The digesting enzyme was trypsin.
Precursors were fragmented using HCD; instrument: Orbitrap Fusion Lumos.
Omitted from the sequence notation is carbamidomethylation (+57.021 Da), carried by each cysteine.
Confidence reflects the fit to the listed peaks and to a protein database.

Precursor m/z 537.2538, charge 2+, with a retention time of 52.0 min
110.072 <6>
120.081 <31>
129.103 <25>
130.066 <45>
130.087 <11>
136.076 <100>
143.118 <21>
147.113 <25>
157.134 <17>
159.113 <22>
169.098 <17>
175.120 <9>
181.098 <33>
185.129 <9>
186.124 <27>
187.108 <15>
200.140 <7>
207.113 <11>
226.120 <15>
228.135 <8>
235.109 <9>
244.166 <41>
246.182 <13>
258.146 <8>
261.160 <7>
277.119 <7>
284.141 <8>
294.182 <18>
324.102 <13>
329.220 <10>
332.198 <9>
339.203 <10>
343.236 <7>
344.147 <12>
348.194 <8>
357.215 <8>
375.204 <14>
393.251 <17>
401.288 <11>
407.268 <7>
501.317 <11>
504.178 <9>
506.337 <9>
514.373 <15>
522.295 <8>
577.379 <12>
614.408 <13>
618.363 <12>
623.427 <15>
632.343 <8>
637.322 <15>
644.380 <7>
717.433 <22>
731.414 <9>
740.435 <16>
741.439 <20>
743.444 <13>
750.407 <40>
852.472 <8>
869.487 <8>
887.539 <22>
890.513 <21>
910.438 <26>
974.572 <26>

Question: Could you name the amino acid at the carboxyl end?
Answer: Lysine (K)

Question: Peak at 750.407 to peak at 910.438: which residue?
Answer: It works out to 160.031, which fits cysteine (C) with carbamidomethylation (residue mass 160.031).

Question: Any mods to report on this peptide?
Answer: None to report.

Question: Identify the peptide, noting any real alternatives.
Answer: YCLDDIFK
Assignment confidence: very high
Close rivals: none

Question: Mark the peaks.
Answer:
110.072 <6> ?
120.081 <31> imm F
129.103 <25> y(1)-H2O
130.066 <45> ?
130.087 <11> y(1)-NH3
136.076 <100> imm Y
143.118 <21> ?
147.113 <25> y(1)
157.134 <17> ?
159.113 <22> ?
169.098 <17> ?
175.120 <9> ?
181.098 <33> ?
185.129 <9> ?
186.124 <27> ?
187.108 <15> ?
200.140 <7> ?
207.113 <11> ?
226.120 <15> ?
228.135 <8> ?
235.109 <9> ?
244.166 <41> ?
246.182 <13> ?
258.146 <8> ?
261.160 <7> ?
277.119 <7> ?
284.141 <8> ?
294.182 <18> y(2)
324.102 <13> b(2)
329.220 <10> ?
332.198 <9> ?
339.203 <10> ?
343.236 <7> ?
344.147 <12> internal LDD
348.194 <8> ?
357.215 <8> ?
375.204 <14> ?
393.251 <17> ?
401.288 <11> ?
407.268 <7> y(3)
501.317 <11> ?
504.178 <9> internal CLDD
506.337 <9> ?
514.373 <15> ?
522.295 <8> y(4)
577.379 <12> ?
614.408 <13> ?
618.363 <12> ?
623.427 <15> ?
632.343 <8> ?
637.322 <15> y(5)
644.380 <7> ?
717.433 <22> ?
731.414 <9> ?
740.435 <16> ?
741.439 <20> ?
743.444 <13> ?
750.407 <40> y(6)
852.472 <8> ?
869.487 <8> ?
887.539 <22> ?
890.513 <21> ?
910.438 <26> y(7)
974.572 <26> ?
Likely also present: AIFEIVLNR (2+), giving 175.120 is y(1), 185.129 is b(2), 332.198 is b(3), 501.317 is y(4), 743.444 is y(6), 890.513 is y(7)